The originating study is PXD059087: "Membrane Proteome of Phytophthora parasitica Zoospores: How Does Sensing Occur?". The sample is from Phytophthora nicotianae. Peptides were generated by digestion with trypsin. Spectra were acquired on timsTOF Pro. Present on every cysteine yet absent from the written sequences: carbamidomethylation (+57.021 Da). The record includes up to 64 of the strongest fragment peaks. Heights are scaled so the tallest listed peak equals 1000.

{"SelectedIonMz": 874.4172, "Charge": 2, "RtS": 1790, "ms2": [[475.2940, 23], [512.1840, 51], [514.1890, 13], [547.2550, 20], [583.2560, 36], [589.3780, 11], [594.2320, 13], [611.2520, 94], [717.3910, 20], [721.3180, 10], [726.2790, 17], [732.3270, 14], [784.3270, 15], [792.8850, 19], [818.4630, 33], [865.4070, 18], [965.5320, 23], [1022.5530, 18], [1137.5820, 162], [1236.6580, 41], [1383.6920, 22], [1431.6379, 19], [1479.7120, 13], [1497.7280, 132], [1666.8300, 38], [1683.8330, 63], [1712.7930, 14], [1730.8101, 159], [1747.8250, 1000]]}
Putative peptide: YSNM[+15.9949]VN[+0.9840]GFTELNLTK
Confidence: 99%
Chemical formula: C76H118N18O27S
Calculated monoisotopic mass: 1746.8135 Da
Mass error: +3.7 ppm
Matched intensity: 82%
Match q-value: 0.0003
Residues whose order the peaks leave open: T9-L11, N12-K15
What each peak is: y4 (475.2940), y7 (818.4630), y8 (965.5320), y9 (1022.5530), y10 (1137.5820), y11 (1236.6580), y12 (1383.6920), y13 (1497.7280), y14++ (792.8850), b4 (512.1840), b5 (611.2520), b6 (726.2790), y13-H2O (1479.7120), b5-CH4SO (547.2550), b5-NH3 (594.2320), a5 (583.2560), precursor-H2O++ (865.4070), precursor (1747.8250)